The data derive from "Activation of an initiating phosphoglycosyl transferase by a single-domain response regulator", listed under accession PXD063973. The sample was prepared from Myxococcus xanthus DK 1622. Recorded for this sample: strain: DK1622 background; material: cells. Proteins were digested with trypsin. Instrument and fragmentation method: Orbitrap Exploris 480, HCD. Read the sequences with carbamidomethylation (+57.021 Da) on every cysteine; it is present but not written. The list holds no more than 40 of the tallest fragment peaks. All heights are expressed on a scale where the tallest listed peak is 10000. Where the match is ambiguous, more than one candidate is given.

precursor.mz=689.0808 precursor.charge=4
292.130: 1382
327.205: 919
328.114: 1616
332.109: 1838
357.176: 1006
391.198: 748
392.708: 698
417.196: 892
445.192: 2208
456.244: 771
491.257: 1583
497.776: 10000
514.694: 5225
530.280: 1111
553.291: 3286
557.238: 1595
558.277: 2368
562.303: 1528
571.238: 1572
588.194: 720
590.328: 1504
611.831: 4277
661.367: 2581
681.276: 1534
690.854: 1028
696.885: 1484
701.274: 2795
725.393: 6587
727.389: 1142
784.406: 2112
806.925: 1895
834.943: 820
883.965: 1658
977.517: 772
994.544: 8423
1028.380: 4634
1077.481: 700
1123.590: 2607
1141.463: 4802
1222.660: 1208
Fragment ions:
491.257	y5
590.328	y6
727.389	y7
784.406	y8
392.708	y8++
994.544	y10
497.776	y10++
1123.590	y11
562.303	y11++
1222.660	y12
611.831	y12++
661.367	y13++
696.885	y14++
725.393	y15++
806.925	y16++
588.194	b5
701.274	b6
1028.380	b9
514.694	b9++
1141.463	b10
571.238	b10++
681.276	b12++
977.517	y10-NH3
553.291	y11-H2O++
292.130	int YGA
327.205	int GAVV
328.114	int PDD
391.198	int YGAV
Candidate peptides:
* M[Oxidation]MGHDLPDDLYGAVVEPLGHVSAASR | 0.55
* MM[Oxidation]GHDLPDDLYGAVVEPLGHVSAASR | 0.45
Source protein: histidine kinase (MXAN_0612, Q1DEP3)
Location: 182-207
Neutral mass: 2752.294 Da